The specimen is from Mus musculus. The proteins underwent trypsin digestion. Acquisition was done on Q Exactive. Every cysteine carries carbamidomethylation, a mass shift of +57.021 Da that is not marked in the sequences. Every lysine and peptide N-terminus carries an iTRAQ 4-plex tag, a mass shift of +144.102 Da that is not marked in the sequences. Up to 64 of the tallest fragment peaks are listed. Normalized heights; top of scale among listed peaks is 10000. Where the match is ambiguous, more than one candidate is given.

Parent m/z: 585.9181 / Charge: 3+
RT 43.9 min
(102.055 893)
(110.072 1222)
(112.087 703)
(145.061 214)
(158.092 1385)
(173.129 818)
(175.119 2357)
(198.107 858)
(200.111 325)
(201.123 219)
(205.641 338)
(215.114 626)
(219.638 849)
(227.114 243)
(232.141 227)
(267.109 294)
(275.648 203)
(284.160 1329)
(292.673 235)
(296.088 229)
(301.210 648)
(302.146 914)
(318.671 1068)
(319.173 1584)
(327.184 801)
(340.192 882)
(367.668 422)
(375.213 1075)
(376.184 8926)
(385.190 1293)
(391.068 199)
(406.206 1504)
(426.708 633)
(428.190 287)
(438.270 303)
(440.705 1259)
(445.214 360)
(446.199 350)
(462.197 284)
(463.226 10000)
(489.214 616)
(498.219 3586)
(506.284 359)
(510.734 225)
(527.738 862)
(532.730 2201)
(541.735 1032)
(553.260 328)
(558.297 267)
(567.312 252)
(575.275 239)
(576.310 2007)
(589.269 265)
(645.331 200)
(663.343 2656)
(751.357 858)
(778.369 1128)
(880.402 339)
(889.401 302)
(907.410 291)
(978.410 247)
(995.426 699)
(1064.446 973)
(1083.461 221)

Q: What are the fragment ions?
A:
ion	m/z
Imm-E	102.055
Imm-H	110.072
Imm-R-NH3	112.087
int(GS)	145.061
y1-NH3	158.092
int(SL-CO)	173.129
y1	175.119
int(SL)	201.123
y2-NH3	215.114
b2 2+	219.638
y2	232.141
int(HE)	267.109
b3-NH3 2+	275.648
b3 2+	284.160
b1	301.210
y3-NH3	302.146
b4-H3PO4 2+	318.671
y3	319.173
b5-H3PO4 2+	376.184
y4	406.206
b2	438.270
b6-H3PO4 2+	440.705
y5-H2O	445.214
y5-NH3	446.199
y5	463.226
b7-H3PO4 2+	498.219
b8-H3PO4 2+	541.735
parent-H3PO4 3+	553.260
y6-H2O	558.297
b3	567.312
y6	576.310
y7-H2O	645.331
y7	663.343
b5-H3PO4	751.357
y8	778.369
b6-H3PO4	880.402
y9-H2O	889.401
y9	907.410
b7-H3PO4	995.426

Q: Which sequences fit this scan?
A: RHES[Phospho]DEDSLGSSGR
Match probability: 0.99

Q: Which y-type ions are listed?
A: y1, y2, y3, y4, y5, y6, y7, y8 and y9.

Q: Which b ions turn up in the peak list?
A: b1, b2 and b3.

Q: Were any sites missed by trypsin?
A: Missed sites: 1, after R1.

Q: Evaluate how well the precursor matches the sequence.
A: Expected m/z 585.9187; deviation -1.0 ppm.